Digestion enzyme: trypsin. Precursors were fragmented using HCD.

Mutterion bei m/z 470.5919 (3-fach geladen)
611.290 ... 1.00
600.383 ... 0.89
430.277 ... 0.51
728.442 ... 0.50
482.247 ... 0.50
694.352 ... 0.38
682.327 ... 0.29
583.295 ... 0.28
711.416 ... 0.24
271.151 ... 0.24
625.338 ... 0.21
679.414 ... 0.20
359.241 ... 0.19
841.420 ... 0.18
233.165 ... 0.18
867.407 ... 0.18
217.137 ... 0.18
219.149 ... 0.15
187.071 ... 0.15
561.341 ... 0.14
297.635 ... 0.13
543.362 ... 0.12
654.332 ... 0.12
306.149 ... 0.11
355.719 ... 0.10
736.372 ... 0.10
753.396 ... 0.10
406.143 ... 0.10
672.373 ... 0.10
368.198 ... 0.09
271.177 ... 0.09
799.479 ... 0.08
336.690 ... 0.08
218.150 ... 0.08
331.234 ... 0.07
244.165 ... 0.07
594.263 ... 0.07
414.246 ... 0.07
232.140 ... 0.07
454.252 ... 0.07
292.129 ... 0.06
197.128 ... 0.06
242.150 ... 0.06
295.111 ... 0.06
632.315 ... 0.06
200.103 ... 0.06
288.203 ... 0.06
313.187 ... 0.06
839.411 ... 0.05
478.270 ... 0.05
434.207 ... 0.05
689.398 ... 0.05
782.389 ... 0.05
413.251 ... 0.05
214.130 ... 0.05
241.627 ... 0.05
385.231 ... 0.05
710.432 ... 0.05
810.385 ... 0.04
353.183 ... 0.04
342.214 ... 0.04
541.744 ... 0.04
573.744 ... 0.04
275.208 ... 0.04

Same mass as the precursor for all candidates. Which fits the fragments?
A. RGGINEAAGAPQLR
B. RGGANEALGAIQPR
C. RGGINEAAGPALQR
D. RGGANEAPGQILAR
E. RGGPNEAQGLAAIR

Answer: E

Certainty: 99%
Assigned peaks:
* 611.29 = b(6)+
* 600.38 = y(6)+
* 430.28 = y(4)+
* 728.44 = y(7)+
* 482.25 = b(5)+
* 682.33 = b(7)+
* 583.30 = a(6)+
* 711.42 = y(7)-NH3+
* 271.15 = b(3)+
* 359.24 = y(3)+
* 867.41 = b(9)+
* 297.64 = b(6)-NH3++
* 543.36 = y(5)+
* 654.33 = a(7)+
* 306.15 = b(6)++
* 271.18 = y(2)-NH3+
* 799.48 = y(8)+
* 594.26 = b(6)-NH3+
* 454.25 = a(5)+
* 242.15 = int GLA
* 200.10 = int AQ
* 288.20 = y(2)+
* 313.19 = int GLAA
* 839.41 = a(9)+
* 434.21 = b(9)++
* 782.39 = a(8)+
* 413.25 = y(4)-NH3+
* 214.13 = b(2)+
* 241.63 = b(5)++
* 810.39 = b(8)+
* 342.21 = y(3)-NH3+
Likely also present: DAQFM[+15.9949]LAK, 2+, precursor 470.23. Ions: b(2)+ 187.07, y(2)+ 218.15, y(3)+ 331.23, y(4)+ 478.27, y(5)+ 625.34, y(6)+ 753.40